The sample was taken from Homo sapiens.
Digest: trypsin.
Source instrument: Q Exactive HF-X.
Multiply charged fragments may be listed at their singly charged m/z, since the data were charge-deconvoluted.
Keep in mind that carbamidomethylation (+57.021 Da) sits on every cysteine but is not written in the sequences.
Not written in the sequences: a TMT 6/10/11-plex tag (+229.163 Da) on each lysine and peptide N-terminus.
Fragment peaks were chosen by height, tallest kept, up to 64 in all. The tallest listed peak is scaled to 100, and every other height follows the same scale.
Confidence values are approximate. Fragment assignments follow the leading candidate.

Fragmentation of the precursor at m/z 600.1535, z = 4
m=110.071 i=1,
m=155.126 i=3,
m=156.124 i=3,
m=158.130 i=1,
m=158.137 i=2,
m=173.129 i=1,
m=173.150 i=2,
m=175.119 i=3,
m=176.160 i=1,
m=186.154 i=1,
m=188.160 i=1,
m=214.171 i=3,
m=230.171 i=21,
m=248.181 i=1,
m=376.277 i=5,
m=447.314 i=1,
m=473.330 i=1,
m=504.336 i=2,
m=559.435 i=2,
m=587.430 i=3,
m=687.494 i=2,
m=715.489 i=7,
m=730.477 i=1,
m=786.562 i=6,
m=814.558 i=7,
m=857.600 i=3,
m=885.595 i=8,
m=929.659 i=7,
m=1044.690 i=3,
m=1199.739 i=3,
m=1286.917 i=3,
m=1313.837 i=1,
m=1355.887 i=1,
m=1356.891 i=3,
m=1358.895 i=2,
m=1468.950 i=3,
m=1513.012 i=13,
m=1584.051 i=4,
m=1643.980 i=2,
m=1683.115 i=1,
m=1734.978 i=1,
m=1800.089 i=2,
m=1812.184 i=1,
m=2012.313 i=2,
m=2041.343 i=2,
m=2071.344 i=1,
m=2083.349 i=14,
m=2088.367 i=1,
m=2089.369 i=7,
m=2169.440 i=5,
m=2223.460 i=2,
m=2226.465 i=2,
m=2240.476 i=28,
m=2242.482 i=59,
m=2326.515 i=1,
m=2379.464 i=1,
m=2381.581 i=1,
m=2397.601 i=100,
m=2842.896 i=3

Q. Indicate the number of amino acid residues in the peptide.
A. 11 residues in total.

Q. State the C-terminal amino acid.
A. Lysine, written K.

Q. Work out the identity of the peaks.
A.
p 2397.60
cleaved tag 230.17
y7 1513.01
b4 885.60
b2 715.49
b3 814.56
y4 929.66
a3 786.56
y1 376.28
y8 1584.05
a4 857.60
b7 1468.95
b1 587.43
y5 1286.92
a2 687.49
a1 559.44
y9 1683.12

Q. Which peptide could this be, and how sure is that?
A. KQVAPEKPVKK (very strong)

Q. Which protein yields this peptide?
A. Activated RNA polymerase II transcriptional coactivator p15 (SUB1, P53999), residues 29 to 39.